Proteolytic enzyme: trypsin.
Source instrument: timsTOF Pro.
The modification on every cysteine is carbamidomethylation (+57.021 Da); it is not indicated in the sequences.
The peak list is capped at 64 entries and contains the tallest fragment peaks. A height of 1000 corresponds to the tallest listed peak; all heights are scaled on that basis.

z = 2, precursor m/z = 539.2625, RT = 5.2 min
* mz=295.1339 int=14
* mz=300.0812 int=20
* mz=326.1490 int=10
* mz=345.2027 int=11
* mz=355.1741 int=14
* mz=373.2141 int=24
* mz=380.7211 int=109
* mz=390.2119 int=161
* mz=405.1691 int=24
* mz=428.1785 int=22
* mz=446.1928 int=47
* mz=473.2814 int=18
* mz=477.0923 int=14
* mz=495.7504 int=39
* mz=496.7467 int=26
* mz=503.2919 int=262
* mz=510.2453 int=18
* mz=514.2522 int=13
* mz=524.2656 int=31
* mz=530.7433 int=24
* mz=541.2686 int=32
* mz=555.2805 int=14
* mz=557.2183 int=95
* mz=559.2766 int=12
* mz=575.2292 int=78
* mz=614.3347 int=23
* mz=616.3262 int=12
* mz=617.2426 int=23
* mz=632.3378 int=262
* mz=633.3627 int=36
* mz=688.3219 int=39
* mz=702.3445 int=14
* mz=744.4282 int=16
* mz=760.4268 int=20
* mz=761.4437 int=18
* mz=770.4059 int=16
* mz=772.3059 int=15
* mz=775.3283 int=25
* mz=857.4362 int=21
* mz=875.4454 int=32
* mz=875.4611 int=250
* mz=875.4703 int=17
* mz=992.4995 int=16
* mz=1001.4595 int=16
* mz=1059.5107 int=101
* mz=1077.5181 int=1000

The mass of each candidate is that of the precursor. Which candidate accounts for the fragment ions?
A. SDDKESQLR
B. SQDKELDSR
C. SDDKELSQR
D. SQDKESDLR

C, sequence SDDKELSQR. b and y ions matched in the spectrum: 8 for A, 1 for B, 10 for C and 1 for D.

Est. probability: 0.99
Marked peaks: b_3-H2O (300.08); y_6++ (380.72); y_3 (390.21); b_4-H2O (428.18); b_4 (446.19); y_8++ (495.75); y_4 (503.29); parent-NH3++ (530.74); b_5-H2O (557.22); b_5 (575.23); y_5-H2O (614.33); y_5 (632.34); b_6 (688.32); y_6 (760.43); y_7-H2O (857.44); y_7 (875.46); parent (1077.52)